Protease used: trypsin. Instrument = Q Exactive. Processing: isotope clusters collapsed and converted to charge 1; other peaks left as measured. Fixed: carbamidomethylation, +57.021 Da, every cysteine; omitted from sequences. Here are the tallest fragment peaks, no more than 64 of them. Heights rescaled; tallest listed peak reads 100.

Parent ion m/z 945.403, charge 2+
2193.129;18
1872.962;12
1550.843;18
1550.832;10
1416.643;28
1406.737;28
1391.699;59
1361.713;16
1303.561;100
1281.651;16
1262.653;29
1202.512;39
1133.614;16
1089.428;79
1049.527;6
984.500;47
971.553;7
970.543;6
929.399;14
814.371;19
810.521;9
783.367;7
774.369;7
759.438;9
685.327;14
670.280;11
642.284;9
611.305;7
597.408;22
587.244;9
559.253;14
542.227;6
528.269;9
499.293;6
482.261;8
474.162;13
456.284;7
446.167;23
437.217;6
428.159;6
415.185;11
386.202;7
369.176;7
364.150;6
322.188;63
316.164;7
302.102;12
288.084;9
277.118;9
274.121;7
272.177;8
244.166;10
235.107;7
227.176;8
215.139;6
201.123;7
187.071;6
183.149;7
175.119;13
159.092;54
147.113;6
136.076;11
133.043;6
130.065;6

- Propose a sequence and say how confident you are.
  GDDWLTICDETFDFR [99%]

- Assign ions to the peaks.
  1303.561 [y10] | 1089.428 [y8] | 322.188 [y2] | 159.092 [imm(W)] | 1202.512 [y9] | 1416.643 [y11] | 446.167 [a4] | 814.371 [y6] | 685.327 [y5] | 559.253 [a5] | 929.399 [y7] | 175.119 [y1] | 474.162 [b4] | 670.280 [b6-H2O] | 288.084 [b3] | 587.244 [b5] | 783.367 [b7-H2O] | 274.121 [IC internal] | 133.043 [imm(C(cam))] | 215.139 [LT internal] | 364.150 [TFD internal] | 437.217 [y3]

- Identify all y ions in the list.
  y1, y2, y3, y5, y6, y7, y8, y9, y10 and y11.

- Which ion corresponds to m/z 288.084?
  Ion: b3. m/z: 288.084. Corresponds to the first 3 residues (GDD), charge 1+.

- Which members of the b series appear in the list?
  b3, b4 and b5.

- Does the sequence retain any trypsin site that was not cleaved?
  No missed sites.